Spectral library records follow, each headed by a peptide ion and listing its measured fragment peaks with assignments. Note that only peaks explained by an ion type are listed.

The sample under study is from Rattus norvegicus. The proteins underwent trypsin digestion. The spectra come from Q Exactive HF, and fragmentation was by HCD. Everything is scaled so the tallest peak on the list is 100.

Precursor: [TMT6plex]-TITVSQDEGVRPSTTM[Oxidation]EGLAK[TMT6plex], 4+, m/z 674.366
(230.170 13) intact tag
(376.276 54) y1
(447.314 100) y2
(527.333 2) b3-H2O
(545.350 5) b3
(560.402 5) y3
(617.429 6) y4
(644.423 7) b4
(708.395 4) b11²⁺
(731.447 3) b5
(746.466 3) y5
(892.480 3) b15-H2O²⁺
(892.979 5) b15-NH3²⁺
(901.475 3) b15²⁺
(901.983 4) b15²⁺ iso1
(974.538 3) b7
(1068.035 6) b18²⁺
Match confidence: very high, 99%

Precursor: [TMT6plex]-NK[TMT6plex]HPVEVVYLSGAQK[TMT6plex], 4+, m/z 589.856
(101.072 10) immonium Q
(110.072 25) immonium H
(136.076 61) immonium Y
(145.061 8) internal-SG
(200.103 5) internal-AQ
(216.098 5) internal-SGA
(230.170 26) intact tag
(244.158 12) y2-NH3²⁺
(252.672 8) y2²⁺
(376.276 77) y1
(388.569 10) b6³⁺
(419.772 12) b3²⁺
(421.594 19) b7³⁺
(454.617 8) b8³⁺
(454.950 8) b8³⁺ iso1
(487.308 25) y2-NH3
(504.336 66) y2
(517.829 7) b5²⁺
(575.367 22) y3
(582.354 44) b6²⁺
(631.886 81) b7²⁺
(632.391 89) y4
(681.420 100) b8²⁺
(702.409 6) y5-NH3
(719.428 51) y5
(762.951 59) b9²⁺
(819.491 9) b10²⁺
(832.512 8) y6
(838.527 7) b3
(883.017 5) b12-NH3²⁺
Match confidence: very high, 99%

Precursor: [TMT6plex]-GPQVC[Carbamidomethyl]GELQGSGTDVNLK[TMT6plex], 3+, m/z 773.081
(101.072 12) immonium Q
(102.056 8) immonium E
(133.044 11) immonium C(cam)
(145.061 3) internal-GS
(186.088 4) internal-QG
(187.072 15) internal-GE
(218.060 5) internal-C[Carbamidomethyl]G
(230.170 17) intact tag
(242.150 16) internal-LQ
(287.192 3) b1
(299.172 3) internal-LQG
(347.102 20) internal-C[Carbamidomethyl]GE
(376.276 74) y1
(386.206 6) internal-LQGS
(460.189 5) internal-C[Carbamidomethyl]GEL
(484.313 3) a3
(489.360 35) y2
(512.304 27) b3
(583.373 10) a4
(586.379 4) y3-NH3
(603.404 82) y3
(611.373 62) b4
(615.341 4) y10-H2O²⁺
(702.473 32) y4
(743.408 5) a5
(771.404 32) b5
(800.475 3) y5-NH3
(817.499 29) y5
(828.425 18) b6
(918.553 17) y6
(957.465 100) b7
(975.570 26) y7
(1044.594 5) y8-H2O
(1045.584 4) y8-NH3
(1062.598 12) y8
(1070.552 40) b8
(1101.613 14) y9-H2O
(1119.623 40) y9
(1198.615 29) b9
(1229.676 5) y10-H2O
(1247.678 8) y10
(1255.630 6) b10
(1342.676 5) b11
Match confidence: very high, 99%

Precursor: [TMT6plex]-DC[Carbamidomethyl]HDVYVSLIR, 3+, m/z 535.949
(110.072 45) immonium H
(112.087 2) immonium R-NH3
(136.076 21) immonium Y
(158.093 4) y1-NH3
(175.119 23) y1
(187.108 3) internal-VS
(201.124 2) internal-SL
(230.171 19) intact tag
(253.096 3) internal-HD
(271.176 5) y2-NH3
(288.204 2) y2
(298.098 2) internal-C[Carbamidomethyl]H
(321.648 11) b3²⁺
(345.197 13) b1
(379.161 100) b4²⁺
(401.284 3) y3
(413.125 2) internal-C[Carbamidomethyl]HD
(428.696 19) b5²⁺
(477.233 4) a2
(488.320 21) y4
(505.228 11) b2
(587.389 25) y5
(594.273 2) b8-H2O²⁺
(614.290 2) a3
(642.286 3) b3
(750.453 35) y6
(757.314 9) b4
(849.521 13) y7
(856.378 3) b5
(964.552 8) y8
Match confidence: very high, 99%